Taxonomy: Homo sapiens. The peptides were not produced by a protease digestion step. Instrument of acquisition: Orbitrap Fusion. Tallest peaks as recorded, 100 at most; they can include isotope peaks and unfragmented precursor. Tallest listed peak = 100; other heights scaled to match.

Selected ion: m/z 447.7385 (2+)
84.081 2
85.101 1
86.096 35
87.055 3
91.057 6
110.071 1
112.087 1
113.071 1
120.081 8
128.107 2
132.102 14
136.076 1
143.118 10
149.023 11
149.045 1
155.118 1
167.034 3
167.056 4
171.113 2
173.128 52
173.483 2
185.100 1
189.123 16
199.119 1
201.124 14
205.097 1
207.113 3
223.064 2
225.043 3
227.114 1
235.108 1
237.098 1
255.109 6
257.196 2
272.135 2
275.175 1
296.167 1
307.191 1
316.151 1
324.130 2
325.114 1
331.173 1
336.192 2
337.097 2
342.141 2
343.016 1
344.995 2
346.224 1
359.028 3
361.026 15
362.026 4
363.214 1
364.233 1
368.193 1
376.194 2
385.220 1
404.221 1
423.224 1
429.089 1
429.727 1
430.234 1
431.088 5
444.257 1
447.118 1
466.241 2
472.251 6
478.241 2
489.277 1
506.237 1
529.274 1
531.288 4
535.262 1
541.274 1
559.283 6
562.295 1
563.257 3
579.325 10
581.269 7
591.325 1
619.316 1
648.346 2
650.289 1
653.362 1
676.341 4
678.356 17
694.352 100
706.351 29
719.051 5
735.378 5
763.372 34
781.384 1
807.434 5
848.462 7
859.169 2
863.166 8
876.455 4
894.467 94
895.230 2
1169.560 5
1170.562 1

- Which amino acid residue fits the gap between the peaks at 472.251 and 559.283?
  The separation is 87.032, consistent with serine (S) at residue mass 87.032.

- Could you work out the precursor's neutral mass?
  First m/z − 1.00728, then × 2: 893.462 Da.

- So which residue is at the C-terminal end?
  Residue: leucine or isoleucine (L/I).

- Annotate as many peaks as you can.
  86.096 is imm(L/I), 112.087 is imm(R-NH3), 120.081 is imm(F), 132.102 is y_1, 171.113 is y_2-H2O, 173.128 is a_2, 189.123 is y_2, 201.124 is b_2, 205.097 is int FG, 207.113 is int SF-CO, 235.108 is int SF, 272.135 is int DR, 316.151 is b_3, 336.192 is y_3, 385.220 is int LDR, 404.221 is y_7++, 423.224 is y_4, 444.257 is a_4, 472.251 is b_4, 506.237 is int DRSF, 531.288 is a_5, 541.274 is b_5-H2O, 559.283 is b_5, 562.295 is y_5-NH3, 579.325 is y_5, 676.341 is y_6-H2O, 678.356 is a_6, 694.352 is y_6, 706.351 is b_6, 735.378 is a_7, 763.372 is b_7, 807.434 is y_7, 894.467 is p

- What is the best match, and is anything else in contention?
  SLDRSFGL
Certainty: 99%

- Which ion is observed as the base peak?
  m/z 694.352 = y_6; the last 6 residues (DRSFGL), charge 1+.

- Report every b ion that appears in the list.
  b2, b3, b4, b5, b6 and b7.

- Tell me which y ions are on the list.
  y1, y2, y3, y4, y5, y6 and y7.

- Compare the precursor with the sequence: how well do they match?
  Error +2.0 ppm vs. calculated m/z 447.7376.